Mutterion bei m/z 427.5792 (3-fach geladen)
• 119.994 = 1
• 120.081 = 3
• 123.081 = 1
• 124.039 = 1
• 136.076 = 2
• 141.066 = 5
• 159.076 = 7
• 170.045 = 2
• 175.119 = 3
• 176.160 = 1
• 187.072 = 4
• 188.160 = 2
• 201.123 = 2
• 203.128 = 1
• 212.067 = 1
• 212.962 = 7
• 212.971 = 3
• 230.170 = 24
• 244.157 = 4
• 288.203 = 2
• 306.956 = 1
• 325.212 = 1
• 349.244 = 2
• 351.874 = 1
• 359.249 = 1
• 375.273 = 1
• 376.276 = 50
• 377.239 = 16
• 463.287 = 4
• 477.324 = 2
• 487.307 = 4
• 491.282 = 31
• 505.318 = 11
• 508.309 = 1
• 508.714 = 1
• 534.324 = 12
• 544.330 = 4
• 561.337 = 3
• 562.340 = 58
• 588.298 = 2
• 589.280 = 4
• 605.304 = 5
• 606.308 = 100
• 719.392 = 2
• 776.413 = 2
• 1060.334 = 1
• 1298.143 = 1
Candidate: (tmt)-FNDLGEK(tmt) - 0.99
PTMs: a TMT 6/10/11-plex tag on the N-terminus and a TMT 6/10/11-plex tag on K7
Molecular formula: C52[13C]8H95N11[15N]2O17
Precursor mass error: -1.6 ppm
Bond coverage: 6 of 6
Protein's organism: Equus caballus
Order taken from the database: none
Peaks accounted for: 376.276 y1 +K(tmt), 505.318 y2 +E, 562.340 y3 +G, 377.239 b1 +(tmt)-F, 491.282 b2 +N, 606.308 b3 +D, 719.392 b4 +L, 776.413 b5 +G, 359.249 y1-NH3, 487.307 y2-H2O, 244.157 y2-H2O++, 544.330 y3-H2O, 588.298 b3-H2O, 589.280 b3-NH3, 349.244 a1, 463.287 a2, 159.076 internal-GE-CO, 187.072 internal-GE, 120.081 immonium F, 230.170 whole tag

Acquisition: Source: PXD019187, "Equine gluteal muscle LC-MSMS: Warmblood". In terms of species, the sample is from Equus caballus. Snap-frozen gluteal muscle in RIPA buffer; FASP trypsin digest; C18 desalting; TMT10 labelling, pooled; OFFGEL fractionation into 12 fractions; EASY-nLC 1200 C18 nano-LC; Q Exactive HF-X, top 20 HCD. Sample conditions: strain: Warmblood; material: gluteus medius muscle; mixed groups: myofibrillar myopathy and control horses in one TMT10 set; extract: RIPA buffer protein extract, tryptic peptides. The proteins underwent trypsin digestion.